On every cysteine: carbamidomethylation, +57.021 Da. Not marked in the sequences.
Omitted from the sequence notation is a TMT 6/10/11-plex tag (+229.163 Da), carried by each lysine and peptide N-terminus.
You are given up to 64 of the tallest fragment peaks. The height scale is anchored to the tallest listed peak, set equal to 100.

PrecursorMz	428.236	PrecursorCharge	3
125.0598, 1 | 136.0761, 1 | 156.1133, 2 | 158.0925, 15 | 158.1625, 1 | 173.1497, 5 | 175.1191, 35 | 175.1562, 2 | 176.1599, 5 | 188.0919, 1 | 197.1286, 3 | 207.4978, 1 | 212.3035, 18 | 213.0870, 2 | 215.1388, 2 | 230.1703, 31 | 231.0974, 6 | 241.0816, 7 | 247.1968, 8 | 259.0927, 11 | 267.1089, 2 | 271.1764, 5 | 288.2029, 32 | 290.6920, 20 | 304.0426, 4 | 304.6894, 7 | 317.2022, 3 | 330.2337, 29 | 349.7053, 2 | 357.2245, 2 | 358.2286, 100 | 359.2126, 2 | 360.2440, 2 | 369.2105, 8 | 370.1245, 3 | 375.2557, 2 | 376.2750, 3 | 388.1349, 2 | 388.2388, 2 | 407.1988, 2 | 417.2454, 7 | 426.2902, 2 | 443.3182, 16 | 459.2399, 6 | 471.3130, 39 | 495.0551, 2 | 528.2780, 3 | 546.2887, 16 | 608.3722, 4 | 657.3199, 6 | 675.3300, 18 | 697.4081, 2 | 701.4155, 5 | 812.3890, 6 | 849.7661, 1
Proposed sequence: QIHEEEIR - 99%
Modifications: only the fixed ones
Chemical formula: C52[13C]4H92N15[15N]O18
Intensity explained: 78%
Backbone bonds with an ion: 7 of 7
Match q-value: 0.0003
Taxon: Mus musculus
Assigned peaks:
158.09,y1-17
175.12,y1
230.17,intact tag
231.10,int(EE-28)
241.08,int(EE-18)
259.09,int(EE)
267.11,int(HE)
271.18,y2-17
288.20,y2
304.69,b3(2+)
330.23,a1
358.23,b1
369.21,b4(2+)
370.12,int(EEE-18)
388.13,int(EEE)
417.25,y3
443.32,a2
471.31,b2
528.28,y4-18
546.29,y4
608.37,b3
657.32,y5-18
675.33,y5
812.39,y6

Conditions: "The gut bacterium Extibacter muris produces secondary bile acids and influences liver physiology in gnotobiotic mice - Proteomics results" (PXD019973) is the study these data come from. The material is from Mus musculus. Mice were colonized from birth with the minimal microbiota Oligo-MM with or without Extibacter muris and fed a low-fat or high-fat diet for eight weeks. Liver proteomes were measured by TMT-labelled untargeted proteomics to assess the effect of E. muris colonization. The sample: material: liver. Enzymatic digestion was performed using trypsin. Run on Q Exactive HF.